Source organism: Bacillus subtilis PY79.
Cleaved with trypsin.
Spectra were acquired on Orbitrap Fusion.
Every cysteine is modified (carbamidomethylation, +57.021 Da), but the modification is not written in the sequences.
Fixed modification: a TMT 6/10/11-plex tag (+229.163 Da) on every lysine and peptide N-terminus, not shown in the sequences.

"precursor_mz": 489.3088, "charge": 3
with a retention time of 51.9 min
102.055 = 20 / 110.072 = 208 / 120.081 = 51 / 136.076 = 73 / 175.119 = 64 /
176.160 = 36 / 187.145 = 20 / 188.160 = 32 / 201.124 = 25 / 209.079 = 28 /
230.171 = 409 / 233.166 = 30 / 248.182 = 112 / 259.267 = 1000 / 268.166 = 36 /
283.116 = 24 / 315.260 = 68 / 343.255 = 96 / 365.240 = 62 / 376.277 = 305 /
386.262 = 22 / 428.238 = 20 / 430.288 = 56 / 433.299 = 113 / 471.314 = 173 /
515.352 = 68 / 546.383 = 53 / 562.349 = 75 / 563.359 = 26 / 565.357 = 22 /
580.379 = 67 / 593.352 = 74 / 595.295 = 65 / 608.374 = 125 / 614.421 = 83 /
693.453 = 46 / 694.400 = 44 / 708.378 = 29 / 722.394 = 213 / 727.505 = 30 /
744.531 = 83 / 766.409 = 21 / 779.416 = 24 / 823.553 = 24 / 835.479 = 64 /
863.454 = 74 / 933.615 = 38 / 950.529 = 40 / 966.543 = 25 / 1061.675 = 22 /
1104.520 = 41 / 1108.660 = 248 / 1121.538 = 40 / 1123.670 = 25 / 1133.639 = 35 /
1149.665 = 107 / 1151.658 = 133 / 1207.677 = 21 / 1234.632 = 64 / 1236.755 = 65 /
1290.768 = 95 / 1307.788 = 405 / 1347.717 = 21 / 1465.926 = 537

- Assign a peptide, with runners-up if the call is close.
  1. LSYEIVRK, 0.99

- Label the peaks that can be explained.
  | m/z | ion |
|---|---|
| 102.055 | Imm-E |
| 136.076 | Imm-Y |
| 230.171 | whole tag |
| 315.260 | a_1 |
| 343.255 | b_1 |
| 376.277 | y_1 |
| 430.288 | b_2 |
| 515.352 | y_2-NH3 |
| 565.357 | a_3 |
| 593.352 | b_3 |
| 614.421 | y_3-NH3 |
| 694.400 | a_4 |
| 722.394 | b_4 |
| 727.505 | y_4-NH3 |
| 744.531 | y_4 |
| 835.479 | b_5 |
| 1123.670 | y_7 |
| 1465.926 | parent |

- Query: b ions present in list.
  b1, b2, b3, b4 and b5.

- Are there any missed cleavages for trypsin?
  The enzyme failed to cut after R7, giving a count of 1.

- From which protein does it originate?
  Isopentenyl-diphosphate delta-isomerase (fni, P50740), residues 105 to 112.